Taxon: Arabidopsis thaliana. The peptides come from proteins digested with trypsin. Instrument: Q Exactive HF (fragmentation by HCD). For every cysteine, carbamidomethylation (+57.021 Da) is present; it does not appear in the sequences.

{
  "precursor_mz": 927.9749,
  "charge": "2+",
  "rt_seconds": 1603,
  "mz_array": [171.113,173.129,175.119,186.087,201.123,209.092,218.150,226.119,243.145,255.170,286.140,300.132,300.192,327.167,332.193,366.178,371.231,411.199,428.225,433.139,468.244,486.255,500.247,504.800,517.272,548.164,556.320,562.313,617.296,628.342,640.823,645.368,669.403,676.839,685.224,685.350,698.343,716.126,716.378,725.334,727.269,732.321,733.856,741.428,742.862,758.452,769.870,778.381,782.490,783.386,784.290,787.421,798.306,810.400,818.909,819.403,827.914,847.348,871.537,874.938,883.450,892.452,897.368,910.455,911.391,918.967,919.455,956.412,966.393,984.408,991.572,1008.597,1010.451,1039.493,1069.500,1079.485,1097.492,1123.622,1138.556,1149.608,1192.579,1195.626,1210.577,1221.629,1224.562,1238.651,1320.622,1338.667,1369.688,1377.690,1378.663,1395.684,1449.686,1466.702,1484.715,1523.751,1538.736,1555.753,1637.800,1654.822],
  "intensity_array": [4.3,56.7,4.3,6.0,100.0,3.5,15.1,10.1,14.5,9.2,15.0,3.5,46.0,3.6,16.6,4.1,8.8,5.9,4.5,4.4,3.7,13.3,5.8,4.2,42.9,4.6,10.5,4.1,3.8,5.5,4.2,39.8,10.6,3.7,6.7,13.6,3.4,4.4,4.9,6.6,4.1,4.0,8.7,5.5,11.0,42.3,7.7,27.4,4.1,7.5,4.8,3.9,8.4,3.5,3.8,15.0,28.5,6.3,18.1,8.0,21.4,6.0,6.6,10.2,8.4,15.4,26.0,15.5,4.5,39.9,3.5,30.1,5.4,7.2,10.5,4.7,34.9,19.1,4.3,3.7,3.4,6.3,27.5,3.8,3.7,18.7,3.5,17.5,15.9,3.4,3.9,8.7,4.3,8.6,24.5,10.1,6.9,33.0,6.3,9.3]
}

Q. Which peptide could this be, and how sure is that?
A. {"SLVADMDDHILKGQNKA": "confident, 99%"}

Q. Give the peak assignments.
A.
int. VA	171.113
a2	173.129
int. GQ	186.087
b2	201.123
y2	218.150
int. NK	243.145
int. VAD	286.140
int. GQN	300.132
b3	300.192
y3	332.193
int. DHI	366.178
b4	371.231
int. KGQN	428.225
int. ADMD	433.139
b5-H2O	468.244
b5	486.255
y5-NH3	500.247
y9++	504.800
y5	517.272
y10++	562.313
b6	617.296
y6-NH3	628.342
y6	645.368
y12-NH3++	676.839
y12++	685.350
b7	732.321
y13-H2O++	733.856
y7-NH3	741.428
y13++	742.862
y7	758.452
y14-NH3++	769.870
y14++	778.381
b15-H2O++	810.400
y15-H2O++	818.909
b15++	819.403
y15++	827.914
b8	847.348
y8	871.537
b16-NH3++	874.938
b16++	883.450
prec-H2O++	918.967
prec-NH3++	919.455
a9	956.412
b9-H2O	966.393
b9	984.408
y9-NH3	991.572
y9	1008.597
a10	1069.500
b10-H2O	1079.485
b10	1097.492
y10	1123.622
b11	1210.577
y11-NH3	1221.629
y11	1238.651
b12	1338.667
y12	1369.688
b13-H2O	1377.690
b13-NH3	1378.663
b13	1395.684
y13-H2O	1466.702
y13	1484.715
b14	1523.751
y14-NH3	1538.736
y14	1555.753
b15	1637.800
y15	1654.822

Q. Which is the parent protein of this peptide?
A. F10B6.35 (Q9LQT7), residues 545 to 561; the same sequence is also encoded elsewhere (other genes: 2).